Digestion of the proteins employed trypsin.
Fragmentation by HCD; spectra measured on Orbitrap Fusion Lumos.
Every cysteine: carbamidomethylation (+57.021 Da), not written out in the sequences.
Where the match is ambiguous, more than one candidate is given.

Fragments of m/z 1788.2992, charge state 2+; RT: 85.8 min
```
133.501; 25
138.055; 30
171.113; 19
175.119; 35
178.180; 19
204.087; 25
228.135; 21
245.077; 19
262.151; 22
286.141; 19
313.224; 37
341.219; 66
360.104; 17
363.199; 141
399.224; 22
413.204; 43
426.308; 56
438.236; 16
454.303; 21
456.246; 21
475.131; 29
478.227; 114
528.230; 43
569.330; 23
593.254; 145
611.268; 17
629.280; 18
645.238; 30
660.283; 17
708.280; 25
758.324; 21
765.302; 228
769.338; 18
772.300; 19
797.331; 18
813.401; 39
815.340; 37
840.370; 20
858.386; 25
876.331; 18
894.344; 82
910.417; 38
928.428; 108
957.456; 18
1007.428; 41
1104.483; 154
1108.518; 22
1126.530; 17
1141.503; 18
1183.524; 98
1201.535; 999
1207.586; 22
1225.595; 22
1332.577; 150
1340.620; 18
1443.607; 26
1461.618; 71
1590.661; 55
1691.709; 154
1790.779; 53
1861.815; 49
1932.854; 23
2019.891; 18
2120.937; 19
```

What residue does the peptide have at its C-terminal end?
Arginine, written R.

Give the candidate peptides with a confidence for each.
LGLGIDEDDPTVDDTSAAVTEEMPPLEGDDDTSR
Assignment confidence: 0.99

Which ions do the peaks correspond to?
- b2, 171.113
- y1, 175.119
- internal-GLG, 228.135
- internal-DE, 245.077
- y2, 262.151
- internal-GID, 286.141
- a4, 313.224
- b4, 341.219
- internal-DED, 360.104
- y3, 363.199
- internal-LGID, 399.224
- internal-DPTV, 413.204
- a5, 426.308
- b5, 454.303
- internal-DEDD, 475.131
- y4, 478.227
- internal-PTVDD, 528.230
- b6, 569.330
- y5, 593.254
- internal-PTVDDT, 629.280
- y6, 708.280
- y7, 765.302
- b8, 813.401
- y8-H2O, 876.331
- y8, 894.344
- b9-H2O, 910.417
- b9, 928.428
- y9, 1007.428
- y10, 1104.483
- b11-H2O, 1108.518
- b11, 1126.530
- y11-H2O, 1183.524
- y11, 1201.535
- b12-H2O, 1207.586
- b12, 1225.595
- y12, 1332.577
- b13, 1340.620
- y13-H2O, 1443.607
- y13, 1461.618
- y14, 1590.661
- y15, 1691.709
- y16, 1790.779
- y17, 1861.815
- y18, 1932.854
- y19, 2019.891
- y20, 2120.937

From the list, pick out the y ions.
y1, y2, y3, y4, y5, y6, y7, y8, y9, y10, y11, y12, y13, y14, y15, y16, y17, y18, y19 and y20.

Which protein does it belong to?
Heat shock protein HSP 90-alpha (Hsp90aa1, P07901, Mus musculus), residues 695 to 728.